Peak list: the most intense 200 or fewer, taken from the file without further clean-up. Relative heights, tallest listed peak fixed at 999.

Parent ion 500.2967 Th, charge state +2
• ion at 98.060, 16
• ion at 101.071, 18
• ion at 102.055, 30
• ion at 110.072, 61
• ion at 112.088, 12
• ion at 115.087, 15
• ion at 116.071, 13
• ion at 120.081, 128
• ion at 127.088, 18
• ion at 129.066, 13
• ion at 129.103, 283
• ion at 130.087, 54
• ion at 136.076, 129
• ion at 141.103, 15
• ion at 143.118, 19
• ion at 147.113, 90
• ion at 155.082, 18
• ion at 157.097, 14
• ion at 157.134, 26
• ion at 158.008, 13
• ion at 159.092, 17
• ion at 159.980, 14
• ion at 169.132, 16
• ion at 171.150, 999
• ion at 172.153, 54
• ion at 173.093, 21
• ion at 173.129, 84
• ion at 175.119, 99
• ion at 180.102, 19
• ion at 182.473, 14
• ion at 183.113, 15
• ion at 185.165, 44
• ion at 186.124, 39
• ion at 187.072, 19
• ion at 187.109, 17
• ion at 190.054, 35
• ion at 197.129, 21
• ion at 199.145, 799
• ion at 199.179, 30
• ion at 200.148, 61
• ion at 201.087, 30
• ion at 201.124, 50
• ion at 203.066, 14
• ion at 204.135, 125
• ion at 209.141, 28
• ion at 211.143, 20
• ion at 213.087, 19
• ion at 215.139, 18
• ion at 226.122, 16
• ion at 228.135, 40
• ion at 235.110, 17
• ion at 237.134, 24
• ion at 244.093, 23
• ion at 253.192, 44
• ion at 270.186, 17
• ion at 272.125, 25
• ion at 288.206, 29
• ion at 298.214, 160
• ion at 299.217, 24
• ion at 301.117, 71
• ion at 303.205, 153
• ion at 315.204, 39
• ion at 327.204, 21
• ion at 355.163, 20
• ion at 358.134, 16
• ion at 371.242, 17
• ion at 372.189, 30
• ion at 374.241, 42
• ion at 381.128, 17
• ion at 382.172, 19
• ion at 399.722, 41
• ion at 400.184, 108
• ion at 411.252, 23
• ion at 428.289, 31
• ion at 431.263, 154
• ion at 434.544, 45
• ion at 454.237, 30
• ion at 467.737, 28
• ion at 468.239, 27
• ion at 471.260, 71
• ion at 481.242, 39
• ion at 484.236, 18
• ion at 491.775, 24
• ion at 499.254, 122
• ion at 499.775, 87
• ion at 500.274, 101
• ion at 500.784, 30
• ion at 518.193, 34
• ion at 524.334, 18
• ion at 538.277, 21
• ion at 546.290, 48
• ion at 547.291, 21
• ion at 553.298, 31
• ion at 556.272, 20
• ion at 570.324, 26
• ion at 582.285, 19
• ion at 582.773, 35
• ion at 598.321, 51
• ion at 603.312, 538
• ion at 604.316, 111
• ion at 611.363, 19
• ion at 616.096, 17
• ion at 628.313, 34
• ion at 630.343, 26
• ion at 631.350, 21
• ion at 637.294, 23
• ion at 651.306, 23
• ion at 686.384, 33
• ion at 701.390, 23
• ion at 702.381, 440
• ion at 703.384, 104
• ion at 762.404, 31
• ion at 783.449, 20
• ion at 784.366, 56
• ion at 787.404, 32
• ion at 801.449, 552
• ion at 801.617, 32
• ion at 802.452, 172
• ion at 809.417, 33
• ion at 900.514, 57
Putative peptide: VVVVGN[+0.9840]GAVGK (near certain)
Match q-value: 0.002
Neutral mass: 998.579 Da
Residues whose order the peaks leave open: none
Labelled peaks: 101.071: int(GA-28), 129.066: int(GA), 129.103: y1-18, 130.087: y1-17, 147.113: y1, 157.097: int(VG), 171.150: a2, 172.153: a2 isotope, 186.124: y2-18, 187.109: y2-17, 199.145: b2, 200.148: b2 isotope, 204.135: y2, 228.135: int(GAV), 244.093: int(N[+0.9840]GA), 272.125: int(VGN[+0.9840]), 298.214: b3, 299.217: b3 isotope, 301.117: int(GN[+0.9840]GA), 303.205: y3, 374.241: y4, 431.263: y5, 546.290: y6, 547.291: y6 isotope, 603.312: y7, 604.316: y7 isotope, 702.381: y8, 703.384: y8 isotope, 801.449: y9, 802.452: y9 isotope, 900.514: y10

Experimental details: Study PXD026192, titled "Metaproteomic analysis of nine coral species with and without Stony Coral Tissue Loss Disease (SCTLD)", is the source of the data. Metaproteomic survey of the coral holobiont in nine reef-building coral species sampled as apparently healthy colonies or colonies with Stony Coral Tissue Loss Disease (SCTLD), to find molecular traits of disease progression shared across species. The runs here cover six species. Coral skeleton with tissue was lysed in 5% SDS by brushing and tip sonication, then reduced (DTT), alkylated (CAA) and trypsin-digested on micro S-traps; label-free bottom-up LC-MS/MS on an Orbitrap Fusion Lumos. The sample: organism: Pseudodiploria clivosa; material: coral nubbin (tissue with skeleton). The peptides come from proteins digested with trypsin. Spectra were acquired on Orbitrap Fusion Lumos.